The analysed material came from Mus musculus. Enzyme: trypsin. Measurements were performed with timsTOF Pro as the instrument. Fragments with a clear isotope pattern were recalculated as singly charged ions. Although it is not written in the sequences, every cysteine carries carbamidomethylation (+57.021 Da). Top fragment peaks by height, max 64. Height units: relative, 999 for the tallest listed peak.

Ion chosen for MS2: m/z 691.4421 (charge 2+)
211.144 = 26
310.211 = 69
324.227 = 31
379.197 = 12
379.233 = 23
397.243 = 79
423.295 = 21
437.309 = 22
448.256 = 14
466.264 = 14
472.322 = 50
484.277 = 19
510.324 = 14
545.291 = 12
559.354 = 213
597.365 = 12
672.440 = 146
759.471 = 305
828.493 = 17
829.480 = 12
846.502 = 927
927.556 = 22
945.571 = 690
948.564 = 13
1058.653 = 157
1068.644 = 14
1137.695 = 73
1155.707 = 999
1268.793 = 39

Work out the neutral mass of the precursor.
The value is 1380.870 Da, the product of (m/z − 1.00728) and 2.

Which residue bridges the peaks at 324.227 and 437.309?
The residue matching the gap of 113.082 is leucine or isoleucine (L/I), residue mass 113.084.

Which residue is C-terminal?
Arginine, R.

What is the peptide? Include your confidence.
ILPLVSSISALLR [99%]

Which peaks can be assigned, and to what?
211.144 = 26 internal LP
310.211 = 69 internal PLV
324.227 = 31 b3
379.197 = 12 ?
379.233 = 23 ?
397.243 = 79 internal PLVS
423.295 = 21 internal LPLV
437.309 = 22 b4
448.256 = 14 ?
466.264 = 14 ?
472.322 = 50 y4
484.277 = 19 internal PLVSS
510.324 = 14 ?
545.291 = 12 ?
559.354 = 213 y5
597.365 = 12 ?
672.440 = 146 y6
759.471 = 305 y7
828.493 = 17 y8-H2O
829.480 = 12 y8-NH3
846.502 = 927 y8
927.556 = 22 y9-H2O
945.571 = 690 y9
948.564 = 13 ?
1058.653 = 157 y10
1068.644 = 14 ?
1137.695 = 73 y11-H2O
1155.707 = 999 y11
1268.793 = 39 y12

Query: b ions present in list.
b3 and b4.

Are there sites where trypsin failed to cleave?
It has none.

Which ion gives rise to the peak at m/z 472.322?
It is y4 at m/z 472.322: the last 4 residues (ALLR), charge 1+.